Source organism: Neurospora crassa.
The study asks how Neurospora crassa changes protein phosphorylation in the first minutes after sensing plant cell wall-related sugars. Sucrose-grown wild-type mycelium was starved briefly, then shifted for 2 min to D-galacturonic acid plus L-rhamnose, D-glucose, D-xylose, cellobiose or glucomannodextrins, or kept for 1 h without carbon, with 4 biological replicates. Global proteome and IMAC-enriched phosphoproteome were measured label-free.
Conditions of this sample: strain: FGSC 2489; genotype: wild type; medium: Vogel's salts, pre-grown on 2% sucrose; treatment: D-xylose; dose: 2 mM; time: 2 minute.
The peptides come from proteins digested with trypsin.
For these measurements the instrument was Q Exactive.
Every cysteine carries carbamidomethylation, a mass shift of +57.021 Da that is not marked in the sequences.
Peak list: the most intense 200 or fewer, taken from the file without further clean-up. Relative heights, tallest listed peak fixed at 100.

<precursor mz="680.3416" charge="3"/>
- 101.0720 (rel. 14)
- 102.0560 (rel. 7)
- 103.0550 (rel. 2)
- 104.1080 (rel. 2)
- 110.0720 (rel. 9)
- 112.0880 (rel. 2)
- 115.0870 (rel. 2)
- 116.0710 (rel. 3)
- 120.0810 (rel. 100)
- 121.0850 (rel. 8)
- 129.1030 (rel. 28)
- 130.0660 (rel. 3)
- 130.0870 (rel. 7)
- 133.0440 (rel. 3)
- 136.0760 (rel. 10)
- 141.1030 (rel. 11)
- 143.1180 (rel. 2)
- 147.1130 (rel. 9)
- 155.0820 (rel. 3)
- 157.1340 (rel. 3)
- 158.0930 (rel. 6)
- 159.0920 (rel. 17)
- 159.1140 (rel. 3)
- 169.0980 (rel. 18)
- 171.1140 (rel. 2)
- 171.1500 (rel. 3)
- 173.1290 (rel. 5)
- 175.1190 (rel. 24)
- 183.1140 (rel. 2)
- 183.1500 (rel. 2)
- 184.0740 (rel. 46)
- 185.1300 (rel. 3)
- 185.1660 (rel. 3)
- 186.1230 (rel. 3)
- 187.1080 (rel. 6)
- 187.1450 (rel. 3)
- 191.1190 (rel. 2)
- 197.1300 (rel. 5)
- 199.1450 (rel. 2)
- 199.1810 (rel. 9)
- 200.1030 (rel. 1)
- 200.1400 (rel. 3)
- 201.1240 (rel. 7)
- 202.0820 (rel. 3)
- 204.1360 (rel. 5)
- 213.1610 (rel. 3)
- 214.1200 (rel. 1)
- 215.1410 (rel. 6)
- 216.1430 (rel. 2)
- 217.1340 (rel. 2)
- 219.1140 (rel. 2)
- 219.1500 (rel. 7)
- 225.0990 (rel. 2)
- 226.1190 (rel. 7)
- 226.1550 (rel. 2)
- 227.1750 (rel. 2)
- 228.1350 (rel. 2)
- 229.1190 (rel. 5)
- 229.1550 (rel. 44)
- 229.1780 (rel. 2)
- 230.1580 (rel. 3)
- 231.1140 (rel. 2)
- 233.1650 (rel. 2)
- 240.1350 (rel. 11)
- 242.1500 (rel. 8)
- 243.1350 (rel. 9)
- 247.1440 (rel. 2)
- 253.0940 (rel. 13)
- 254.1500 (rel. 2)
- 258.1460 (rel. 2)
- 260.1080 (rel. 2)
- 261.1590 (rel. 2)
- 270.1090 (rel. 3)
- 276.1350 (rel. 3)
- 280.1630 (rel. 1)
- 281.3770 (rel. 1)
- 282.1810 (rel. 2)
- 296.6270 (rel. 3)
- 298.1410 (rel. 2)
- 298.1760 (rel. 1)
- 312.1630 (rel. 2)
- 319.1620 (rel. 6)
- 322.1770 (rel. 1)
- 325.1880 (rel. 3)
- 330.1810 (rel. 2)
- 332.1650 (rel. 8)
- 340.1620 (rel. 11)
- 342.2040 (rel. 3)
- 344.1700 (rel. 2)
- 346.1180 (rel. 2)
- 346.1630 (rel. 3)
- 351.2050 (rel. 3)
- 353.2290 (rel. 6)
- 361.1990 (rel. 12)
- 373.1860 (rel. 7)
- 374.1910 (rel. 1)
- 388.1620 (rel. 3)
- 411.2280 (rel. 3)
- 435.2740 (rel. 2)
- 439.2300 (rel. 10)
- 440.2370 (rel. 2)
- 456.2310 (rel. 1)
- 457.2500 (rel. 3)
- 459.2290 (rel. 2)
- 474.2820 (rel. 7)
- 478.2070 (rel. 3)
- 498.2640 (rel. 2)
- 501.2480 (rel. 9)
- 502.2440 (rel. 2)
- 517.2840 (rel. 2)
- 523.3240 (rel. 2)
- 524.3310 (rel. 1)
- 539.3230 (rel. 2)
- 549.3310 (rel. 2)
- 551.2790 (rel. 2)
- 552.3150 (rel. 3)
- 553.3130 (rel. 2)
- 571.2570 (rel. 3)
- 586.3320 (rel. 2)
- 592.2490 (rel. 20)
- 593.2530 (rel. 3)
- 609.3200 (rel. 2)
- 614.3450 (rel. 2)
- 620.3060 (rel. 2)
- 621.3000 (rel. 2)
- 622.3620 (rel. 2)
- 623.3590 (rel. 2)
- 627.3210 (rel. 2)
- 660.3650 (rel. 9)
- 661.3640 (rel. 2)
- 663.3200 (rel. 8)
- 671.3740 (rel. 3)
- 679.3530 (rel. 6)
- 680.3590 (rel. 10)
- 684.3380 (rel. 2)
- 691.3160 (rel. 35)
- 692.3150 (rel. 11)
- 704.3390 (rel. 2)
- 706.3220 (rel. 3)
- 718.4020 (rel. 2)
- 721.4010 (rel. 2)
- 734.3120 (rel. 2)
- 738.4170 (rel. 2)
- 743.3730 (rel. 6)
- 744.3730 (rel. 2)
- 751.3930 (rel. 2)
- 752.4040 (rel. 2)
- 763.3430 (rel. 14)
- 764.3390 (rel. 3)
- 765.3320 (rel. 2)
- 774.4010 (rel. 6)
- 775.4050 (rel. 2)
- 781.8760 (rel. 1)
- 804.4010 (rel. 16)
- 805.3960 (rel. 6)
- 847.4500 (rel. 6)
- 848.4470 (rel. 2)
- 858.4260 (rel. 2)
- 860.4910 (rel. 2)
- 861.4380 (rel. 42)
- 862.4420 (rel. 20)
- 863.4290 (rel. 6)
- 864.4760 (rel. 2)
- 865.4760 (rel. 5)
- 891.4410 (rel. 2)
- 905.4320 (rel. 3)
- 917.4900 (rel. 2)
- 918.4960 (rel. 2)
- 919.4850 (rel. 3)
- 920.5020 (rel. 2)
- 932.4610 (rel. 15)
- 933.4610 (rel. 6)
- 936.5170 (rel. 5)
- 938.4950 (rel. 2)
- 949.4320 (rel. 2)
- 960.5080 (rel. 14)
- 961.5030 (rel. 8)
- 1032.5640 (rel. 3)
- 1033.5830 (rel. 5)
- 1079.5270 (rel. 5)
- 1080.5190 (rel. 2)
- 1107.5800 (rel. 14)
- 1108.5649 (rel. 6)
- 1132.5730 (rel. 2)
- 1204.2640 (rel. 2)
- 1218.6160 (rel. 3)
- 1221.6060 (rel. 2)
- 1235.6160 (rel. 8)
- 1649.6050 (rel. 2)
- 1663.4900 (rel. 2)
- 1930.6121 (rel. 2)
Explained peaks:
175.1190 y(1) +R
361.1990 y(2) +W
474.2820 y(3) +L
660.3650 y(4) +W
774.4010 y(5) +N
861.4380 y(6) +S
960.5080 y(7) +V
1107.5800 y(8) +F
253.0940 b(2) +DH
478.2070 b(4) +PQ
592.2490 b(5) +N
296.6270 b(5)(2+)
691.3160 b(6) +V
346.1630 b(6)(2+)
804.4010 b(7) +L
932.4610 b(8) +Q
1079.5270 b(9) +F
158.0930 y(1)-17
344.1700 y(2)-17
1218.6160 y(9)-17
609.3200 y(9)-18(2+)
225.0990 a(2)
663.3200 a(6)
159.1140 internal-VS-28
169.0980 internal-VS-18
184.0740 internal-SN-18
185.1660 internal-VL-28
186.1230 internal-NV-28
187.1080 internal-VS
202.0820 internal-SN
213.1610 internal-VL
214.1200 internal-NV
219.1500 internal-FV-28
226.1190 internal-PQ
242.1500 internal-LQ
247.1440 internal-FV
276.1350 internal-QF
340.1620 internal-PQN
388.1620 internal-SNW
439.2300 internal-PQNV
501.2480 internal-SNWL
552.3150 internal-PQNVL
101.0720 imm(Q)
110.0720 imm(H)
112.0880 imm(R-17)
120.0810 imm(F)
159.0920 imm(W)
121.0850 imm(F) isotope
440.2370 internal-PQNV isotope
553.3130 internal-PQNVL isotope
593.2530 b(5) isotope
661.3640 y(4) isotope
692.3150 b(6) isotope
775.4050 y(5) isotope
862.4420 y(6) isotope
933.4610 b(8) isotope
961.5030 y(7) isotope
Peptide: DHPQNVLQFVSNWLWR
How sure: fairly high
PTMs: none
Molecular formula: C95H135N27O24
Theoretical neutral mass: 2038.0173 Da
Error: -7.0 ppm
Share of listed intensity explained: 55%
Observed mass: 2038.003 Da